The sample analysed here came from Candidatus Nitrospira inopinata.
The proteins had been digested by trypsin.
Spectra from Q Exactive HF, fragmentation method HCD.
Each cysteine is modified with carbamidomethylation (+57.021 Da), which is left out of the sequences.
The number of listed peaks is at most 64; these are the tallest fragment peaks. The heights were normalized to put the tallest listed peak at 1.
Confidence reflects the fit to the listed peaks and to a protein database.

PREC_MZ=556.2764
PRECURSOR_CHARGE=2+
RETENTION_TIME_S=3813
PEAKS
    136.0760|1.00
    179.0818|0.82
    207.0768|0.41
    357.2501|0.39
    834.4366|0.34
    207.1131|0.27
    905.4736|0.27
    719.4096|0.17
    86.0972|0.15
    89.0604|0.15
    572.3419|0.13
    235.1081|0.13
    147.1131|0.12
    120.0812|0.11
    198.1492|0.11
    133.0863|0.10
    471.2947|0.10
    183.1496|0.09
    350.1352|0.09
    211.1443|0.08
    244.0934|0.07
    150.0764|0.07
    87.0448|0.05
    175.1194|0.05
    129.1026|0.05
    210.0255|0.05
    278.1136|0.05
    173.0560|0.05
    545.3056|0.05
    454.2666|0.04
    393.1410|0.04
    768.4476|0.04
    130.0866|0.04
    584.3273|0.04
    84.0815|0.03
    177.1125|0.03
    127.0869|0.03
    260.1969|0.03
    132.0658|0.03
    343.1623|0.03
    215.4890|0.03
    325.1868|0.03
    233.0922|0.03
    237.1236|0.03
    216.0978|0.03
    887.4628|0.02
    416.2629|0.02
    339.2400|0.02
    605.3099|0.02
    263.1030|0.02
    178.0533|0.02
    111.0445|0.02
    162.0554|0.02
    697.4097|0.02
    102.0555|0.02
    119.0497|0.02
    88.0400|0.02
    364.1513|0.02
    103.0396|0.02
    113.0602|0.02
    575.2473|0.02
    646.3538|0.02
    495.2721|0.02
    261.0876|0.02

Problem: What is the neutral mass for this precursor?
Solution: 1110.538 Da. Working: subtract the proton mass 1.00728 from the m/z, then multiply by 2.

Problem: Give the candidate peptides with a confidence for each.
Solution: [Carbamyl]-YADFTNPIK
Chance of being right: 0.85

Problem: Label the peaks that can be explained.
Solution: immonium K-NH3 (84.0815), immonium L/I (86.0972), immonium D (88.0400), immonium F (120.0812), y1-H2O (129.1026), y1-NH3 (130.0866), immonium Y (136.0760), y1 (147.1131), a1 (179.0818), internal-PI-CO (183.1496), b1 (207.0768), internal-PI (211.1443), internal-TN (216.0978), internal-DF-CO (235.1081), y2 (260.1969), internal-DF (263.1030), b2 (278.1136), internal-NPI (325.1868), y3-H2O (339.2400), y3 (357.2501), internal-DFT (364.1513), b3 (393.1410), y4-NH3 (454.2666), y4 (471.2947), y5 (572.3419), y6 (719.4096), y7 (834.4366), y8-H2O (887.4628), y8 (905.4736)

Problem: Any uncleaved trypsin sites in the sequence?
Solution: No.

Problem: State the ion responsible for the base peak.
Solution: You are looking at immonium Y at m/z 136.0760, which corresponds to the immonium ion of tyrosine.

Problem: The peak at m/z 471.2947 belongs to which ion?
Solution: The peak at m/z 471.2947 comes from y4, that is, the last 4 residues (NPIK), charge 1+.